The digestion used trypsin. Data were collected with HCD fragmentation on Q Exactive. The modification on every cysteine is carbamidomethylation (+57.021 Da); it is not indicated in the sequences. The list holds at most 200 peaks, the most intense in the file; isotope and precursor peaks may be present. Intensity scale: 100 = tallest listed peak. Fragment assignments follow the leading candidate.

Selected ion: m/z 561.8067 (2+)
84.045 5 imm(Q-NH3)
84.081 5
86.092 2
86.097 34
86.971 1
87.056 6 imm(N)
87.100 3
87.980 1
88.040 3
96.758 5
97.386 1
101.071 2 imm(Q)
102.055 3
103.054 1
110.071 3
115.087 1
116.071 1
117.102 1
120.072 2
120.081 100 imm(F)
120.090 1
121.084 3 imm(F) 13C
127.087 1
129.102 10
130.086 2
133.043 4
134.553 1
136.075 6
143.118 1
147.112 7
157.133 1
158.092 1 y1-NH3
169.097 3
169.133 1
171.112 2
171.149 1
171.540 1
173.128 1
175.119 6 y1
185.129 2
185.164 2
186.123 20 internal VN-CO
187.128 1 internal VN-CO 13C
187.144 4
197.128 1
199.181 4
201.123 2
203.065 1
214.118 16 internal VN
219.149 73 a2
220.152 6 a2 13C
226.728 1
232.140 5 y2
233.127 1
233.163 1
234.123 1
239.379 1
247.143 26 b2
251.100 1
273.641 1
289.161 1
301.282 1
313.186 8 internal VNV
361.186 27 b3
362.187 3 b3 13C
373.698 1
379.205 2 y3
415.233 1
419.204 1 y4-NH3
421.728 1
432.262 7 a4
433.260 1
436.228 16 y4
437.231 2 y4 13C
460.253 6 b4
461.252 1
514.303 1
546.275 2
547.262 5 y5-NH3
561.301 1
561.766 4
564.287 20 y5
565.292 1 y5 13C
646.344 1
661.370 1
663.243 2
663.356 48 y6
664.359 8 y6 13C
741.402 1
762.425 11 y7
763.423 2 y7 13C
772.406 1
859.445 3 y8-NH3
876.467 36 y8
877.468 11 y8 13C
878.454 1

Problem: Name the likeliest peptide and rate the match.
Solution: FVNVVQGFGR - near certain, 99%

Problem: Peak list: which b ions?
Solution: b2, b3 and b4.

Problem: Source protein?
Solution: Ubiquitin-like domain-containing protein (TRIADDRAFT_63138, B3S7G8, Trichoplax adhaerens), residues 116 to 125.

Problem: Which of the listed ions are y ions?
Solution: y1, y2, y3, y4, y5, y6, y7 and y8.